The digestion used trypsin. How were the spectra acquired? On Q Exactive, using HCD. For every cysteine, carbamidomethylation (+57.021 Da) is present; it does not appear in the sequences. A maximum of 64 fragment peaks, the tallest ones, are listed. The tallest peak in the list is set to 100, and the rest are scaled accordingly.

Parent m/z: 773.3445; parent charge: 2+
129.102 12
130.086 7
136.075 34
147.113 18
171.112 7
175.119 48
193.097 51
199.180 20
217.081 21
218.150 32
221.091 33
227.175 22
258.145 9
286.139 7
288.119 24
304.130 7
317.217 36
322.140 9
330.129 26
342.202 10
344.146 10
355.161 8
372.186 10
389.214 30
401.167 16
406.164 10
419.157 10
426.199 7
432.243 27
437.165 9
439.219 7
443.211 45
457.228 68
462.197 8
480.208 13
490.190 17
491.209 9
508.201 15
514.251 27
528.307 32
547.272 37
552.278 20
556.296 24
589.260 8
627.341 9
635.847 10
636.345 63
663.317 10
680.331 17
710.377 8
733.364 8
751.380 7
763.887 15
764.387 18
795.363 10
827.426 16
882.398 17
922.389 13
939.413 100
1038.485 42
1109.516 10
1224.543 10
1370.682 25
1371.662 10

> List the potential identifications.
GYTDAVGSDQYNQK
Conf.: confident, 99%
Other possibilities: none

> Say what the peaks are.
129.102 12 y1-18
130.086 7 y1-17
136.075 34 immonium Y
147.113 18 y1
171.112 7 ?
175.119 48 ?
193.097 51 a2
199.180 20 ?
217.081 21 ?
218.150 32 ?
221.091 33 b2
227.175 22 ?
258.145 9 y2-17
286.139 7 int(DAV)
288.119 24 int(TDA)
304.130 7 b3-18
317.217 36 ?
322.140 9 b3
330.129 26 ?
342.202 10 ?
344.146 10 ?
355.161 8 ?
372.186 10 y3-17
389.214 30 y3
401.167 16 ?
406.164 10 ?
419.157 10 b4-18
426.199 7 ?
432.243 27 ?
437.165 9 b4
439.219 7 ?
443.211 45 ?
457.228 68 ?
462.197 8 ?
480.208 13 a5
490.190 17 b5-18
491.209 9 ?
508.201 15 b5
514.251 27 ?
528.307 32 ?
547.272 37 ?
552.278 20 y4
556.296 24 ?
589.260 8 b6-18
627.341 9 ?
635.847 10 ?
636.345 63 ?
663.317 10 y5-17
680.331 17 y5
710.377 8 ?
733.364 8 ?
751.380 7 ?
763.887 15 ?
764.387 18 ?
795.363 10 y6
827.426 16 ?
882.398 17 y7
922.389 13 y8-17
939.413 100 y8
1038.485 42 y9
1109.516 10 y10
1224.543 10 y11
1370.682 25 ?
1371.662 10 ?

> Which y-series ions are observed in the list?
y1, y3, y4, y5, y6, y7, y8, y9, y10 and y11.

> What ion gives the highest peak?
The ion y8 accounts for m/z 939.413: the last 8 residues (GSDQYNQK), charge 1+.